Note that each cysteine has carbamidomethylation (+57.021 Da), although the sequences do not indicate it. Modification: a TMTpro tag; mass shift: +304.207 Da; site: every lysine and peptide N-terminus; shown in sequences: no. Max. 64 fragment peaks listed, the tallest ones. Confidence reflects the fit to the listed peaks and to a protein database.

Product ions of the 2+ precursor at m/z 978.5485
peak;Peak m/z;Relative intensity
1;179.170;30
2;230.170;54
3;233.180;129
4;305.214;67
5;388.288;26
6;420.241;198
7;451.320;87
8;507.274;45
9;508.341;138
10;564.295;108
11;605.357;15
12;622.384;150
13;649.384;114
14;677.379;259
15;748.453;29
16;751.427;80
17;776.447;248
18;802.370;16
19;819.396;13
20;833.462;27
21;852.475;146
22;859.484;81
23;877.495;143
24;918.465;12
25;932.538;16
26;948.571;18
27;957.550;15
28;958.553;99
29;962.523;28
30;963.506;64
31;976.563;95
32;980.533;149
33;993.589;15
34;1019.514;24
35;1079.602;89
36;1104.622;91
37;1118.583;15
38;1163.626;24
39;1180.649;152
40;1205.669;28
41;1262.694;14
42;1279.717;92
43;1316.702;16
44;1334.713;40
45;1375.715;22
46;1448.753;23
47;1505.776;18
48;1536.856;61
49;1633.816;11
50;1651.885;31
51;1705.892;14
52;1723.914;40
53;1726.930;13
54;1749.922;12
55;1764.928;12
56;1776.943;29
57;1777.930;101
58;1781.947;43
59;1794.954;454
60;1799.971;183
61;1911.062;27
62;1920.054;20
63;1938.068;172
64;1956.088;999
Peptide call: DSGIVTVQTENGK
Posterior probability: 99%
Monoisotopic mass: 1955.0821 Da
Share of listed intensity explained: 72%
Cleavages seen: 12 of 12
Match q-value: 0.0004
Source protein: Myosin-6 (LOC103065347, A0A9F5JBQ6)
Neutral mass: 1955.082 Da
Labelled peaks: 305.214 intact tag, 420.241 b1, 451.320 y1, 507.274 b2, 508.341 y2, 564.295 b3, 605.357 y3-NH3, 622.384 y3, 649.384 a4, 677.379 b4, 748.453 a5, 751.427 y4, 776.447 b5, 852.475 y5, 859.484 b6-H2O, 877.495 b6, 948.571 a7, 958.553 b7-H2O, 962.523 y6-H2O, 963.506 y6-NH3, 976.563 b7, 980.533 y6, 1079.602 y7, 1104.622 b8, 1163.626 y8-NH3, 1180.649 y8, 1205.669 b9, 1262.694 y9-NH3, 1279.717 y9, 1316.702 b10-H2O, 1334.713 b10, 1448.753 b11, 1505.776 b12, 1536.856 y12, 1956.088 precursor

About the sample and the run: Sample: Python bivittatus. The study asks how post-prandial cardiac hypertrophy in Burmese pythons regresses during fasting after a meal. Python ventricular tissue from several feeding timepoints (2 pythons per timepoint, 2 preparations per ventricle) was profiled by TMT-based proteomics alongside transcriptomics, and FoxO1 function was tested in cultured cardiomyocytes treated with post-fed python plasma. Sample conditions: material: heart ventricle tissue; mixed: pooled feeding timepoints (TMT multiplex). Protease used: trypsin. Run on Q Exactive HF-X. Processing: isotope clusters collapsed and converted to charge 1; other peaks left as measured.